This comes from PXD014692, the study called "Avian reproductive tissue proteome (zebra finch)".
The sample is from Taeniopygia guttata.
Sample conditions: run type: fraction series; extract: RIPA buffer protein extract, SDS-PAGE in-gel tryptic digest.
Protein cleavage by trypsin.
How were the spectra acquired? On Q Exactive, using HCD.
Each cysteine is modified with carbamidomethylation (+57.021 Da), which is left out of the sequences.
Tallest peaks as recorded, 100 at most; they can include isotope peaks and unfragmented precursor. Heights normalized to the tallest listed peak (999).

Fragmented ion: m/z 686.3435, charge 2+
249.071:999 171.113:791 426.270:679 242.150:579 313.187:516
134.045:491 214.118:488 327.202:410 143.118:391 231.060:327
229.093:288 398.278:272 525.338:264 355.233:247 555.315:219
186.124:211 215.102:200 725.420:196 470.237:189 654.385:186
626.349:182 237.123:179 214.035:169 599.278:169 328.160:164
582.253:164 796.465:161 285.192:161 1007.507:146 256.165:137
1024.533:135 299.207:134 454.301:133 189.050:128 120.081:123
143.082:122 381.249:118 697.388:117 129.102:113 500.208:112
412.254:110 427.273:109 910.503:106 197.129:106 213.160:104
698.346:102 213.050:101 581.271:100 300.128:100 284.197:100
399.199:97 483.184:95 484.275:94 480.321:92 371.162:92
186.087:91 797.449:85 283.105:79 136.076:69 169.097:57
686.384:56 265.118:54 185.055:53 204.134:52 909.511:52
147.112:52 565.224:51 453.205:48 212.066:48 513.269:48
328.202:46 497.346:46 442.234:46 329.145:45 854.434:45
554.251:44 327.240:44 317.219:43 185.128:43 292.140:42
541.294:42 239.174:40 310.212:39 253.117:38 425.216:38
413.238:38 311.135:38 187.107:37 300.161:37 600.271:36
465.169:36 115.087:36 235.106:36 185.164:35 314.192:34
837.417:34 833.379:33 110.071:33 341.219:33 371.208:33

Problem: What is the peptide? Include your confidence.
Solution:
1. VAAALVEAANNVDD: 99%

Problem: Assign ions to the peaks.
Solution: internal AA-CO at 115.087, y1 at 134.045, internal AA at 143.082, a2 at 143.118, b2 at 171.113, internal AL at 185.128, internal LV-CO at 185.164, internal AN at 186.087, internal NV-CO at 186.124, internal VD-CO at 187.107, internal LV at 213.160, internal NV at 214.118, internal VD at 215.102, internal NN at 229.093, y2-H2O at 231.060, b3 at 242.150, y2 at 249.071, internal AAL at 256.165, internal ALV at 284.197, a4 at 285.192, internal ANN at 300.128, b4 at 313.187, b4 isotope at 314.192, internal AAAL at 327.202, internal NNV at 328.160, internal NVD at 329.145, internal AALV at 355.233, a5 at 398.278, internal ANNV at 399.199, internal ALVE at 413.238, b5 at 426.270, b5 isotope at 427.273, a6 at 497.346, b6 at 525.338, b7 at 654.385, b8 at 725.420, b9 at 796.465, b10 at 910.503, b11-NH3 at 1007.507, b11 at 1024.533

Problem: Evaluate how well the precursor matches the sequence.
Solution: m/z calculated: 686.3412. Resulting error: +3.4 ppm.